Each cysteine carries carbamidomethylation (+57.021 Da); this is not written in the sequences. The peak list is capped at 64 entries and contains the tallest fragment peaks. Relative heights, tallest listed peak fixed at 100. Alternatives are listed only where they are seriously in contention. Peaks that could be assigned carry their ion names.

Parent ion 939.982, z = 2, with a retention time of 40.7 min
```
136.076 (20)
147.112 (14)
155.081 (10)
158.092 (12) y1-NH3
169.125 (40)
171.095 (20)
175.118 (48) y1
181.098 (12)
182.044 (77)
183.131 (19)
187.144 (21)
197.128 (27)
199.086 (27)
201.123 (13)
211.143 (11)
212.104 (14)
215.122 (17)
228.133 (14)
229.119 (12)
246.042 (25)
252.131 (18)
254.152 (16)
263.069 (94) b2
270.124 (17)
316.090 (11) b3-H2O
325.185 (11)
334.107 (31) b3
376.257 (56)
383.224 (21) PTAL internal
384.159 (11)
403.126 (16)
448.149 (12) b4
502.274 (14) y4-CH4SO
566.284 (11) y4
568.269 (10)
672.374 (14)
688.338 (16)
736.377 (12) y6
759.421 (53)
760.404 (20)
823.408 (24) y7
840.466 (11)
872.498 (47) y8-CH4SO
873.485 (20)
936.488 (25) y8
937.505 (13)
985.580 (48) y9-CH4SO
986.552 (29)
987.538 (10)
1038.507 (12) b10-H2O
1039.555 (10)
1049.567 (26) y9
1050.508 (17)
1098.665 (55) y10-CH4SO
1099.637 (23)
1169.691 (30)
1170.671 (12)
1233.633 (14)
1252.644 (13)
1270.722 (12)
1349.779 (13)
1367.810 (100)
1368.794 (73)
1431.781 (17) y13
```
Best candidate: DM(ox)ANPTALLLSAVM(ox)MLR [70%] / DM(ox)ANPTALLLSAVMM(ox)LR [30%]
Localization is not certain.
From protein: Isocitrate dehydrogenase [NAD] subunit alpha, mitochondrial (Idh3a, Q9D6R2) | Residues: 300-316 | Species: Mus musculus | Precursor neutral mass: 1877.949 Da

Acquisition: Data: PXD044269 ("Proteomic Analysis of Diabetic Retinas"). Source organism: Mus musculus. The sample: strain: C57BL/6J; material: retina; extract: global proteome (no glycan enrichment). Digestion was done with trypsin. MS instrument: LTQ Orbitrap Velos.